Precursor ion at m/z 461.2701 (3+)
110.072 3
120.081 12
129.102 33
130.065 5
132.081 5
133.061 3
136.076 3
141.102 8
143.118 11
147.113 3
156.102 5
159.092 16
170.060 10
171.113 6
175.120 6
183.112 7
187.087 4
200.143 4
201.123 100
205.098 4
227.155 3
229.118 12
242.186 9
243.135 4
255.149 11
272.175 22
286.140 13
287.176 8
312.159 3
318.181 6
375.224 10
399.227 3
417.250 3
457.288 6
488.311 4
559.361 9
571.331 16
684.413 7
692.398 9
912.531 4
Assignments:
- 175.120: y1
- 272.175: y2
- 457.288: y4
- 571.331: y5
- 684.413: y6
- 912.531: y8
- 255.149: y2-NH3
- 286.140: GLD internal
- 399.227: IGLD internal
- 159.092: immonium W
Best hit: WIGLDLINGKPR [firm, 99%]
Molecular formula: C64H104N18O16 | Bond coverage: 6 of 11 | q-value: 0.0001 | Protein's organism: Taeniopygia guttata | Residues whose order the peaks leave open: W1-L4, D5-L6, G9-K10

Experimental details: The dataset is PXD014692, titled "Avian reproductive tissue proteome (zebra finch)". The sample derives from Taeniopygia guttata. Experimental condition: run type: fraction series; extract: RIPA buffer protein extract, SDS-PAGE in-gel tryptic digest. Peptides were generated by digestion with trypsin. Fragmentation: HCD; instrument: Q Exactive.